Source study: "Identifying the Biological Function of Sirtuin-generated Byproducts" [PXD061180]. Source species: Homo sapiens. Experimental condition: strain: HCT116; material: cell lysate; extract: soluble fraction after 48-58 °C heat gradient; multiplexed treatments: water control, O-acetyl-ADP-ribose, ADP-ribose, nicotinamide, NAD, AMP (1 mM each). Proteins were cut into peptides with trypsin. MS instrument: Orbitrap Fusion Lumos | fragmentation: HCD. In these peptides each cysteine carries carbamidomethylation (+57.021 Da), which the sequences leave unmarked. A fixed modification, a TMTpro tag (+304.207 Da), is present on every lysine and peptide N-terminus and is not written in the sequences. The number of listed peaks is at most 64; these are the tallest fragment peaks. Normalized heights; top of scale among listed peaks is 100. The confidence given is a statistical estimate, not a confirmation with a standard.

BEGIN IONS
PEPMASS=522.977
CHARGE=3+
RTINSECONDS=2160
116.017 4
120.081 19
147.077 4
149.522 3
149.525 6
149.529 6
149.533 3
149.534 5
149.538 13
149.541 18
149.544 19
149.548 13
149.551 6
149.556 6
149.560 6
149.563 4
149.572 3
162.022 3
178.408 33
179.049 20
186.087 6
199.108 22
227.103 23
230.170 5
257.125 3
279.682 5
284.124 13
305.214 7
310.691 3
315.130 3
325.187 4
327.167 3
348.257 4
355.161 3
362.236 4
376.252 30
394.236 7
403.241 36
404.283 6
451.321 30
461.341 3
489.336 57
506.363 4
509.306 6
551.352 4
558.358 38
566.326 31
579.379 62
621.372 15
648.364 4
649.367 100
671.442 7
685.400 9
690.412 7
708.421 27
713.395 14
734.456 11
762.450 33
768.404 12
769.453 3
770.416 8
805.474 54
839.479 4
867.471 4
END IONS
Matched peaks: y1 +K (451.321), y3 +GA (579.379), y4 +E (708.421), y5 +P (805.474), y5(2+) (403.241), b1 +A (376.252), b2 +I (489.336), b3 +C (649.367), b4 +I (762.450), y4-H2O (690.412), y5-H2O(2+) (394.236), a1 (348.257), a2 (461.341), a3 (621.372), a4 (734.456), PE-CO internal (199.108), PE internal (227.103), PEG internal (284.124), PEGA internal (355.161), whole tag (305.214)
Best hit: AICIPEGAK - 0.99
Modifications: only the fixed ones | Cleavages seen: 7 of 8 | Measured neutral mass: 1565.909 Da | Residues whose order the peaks leave open: G7-A8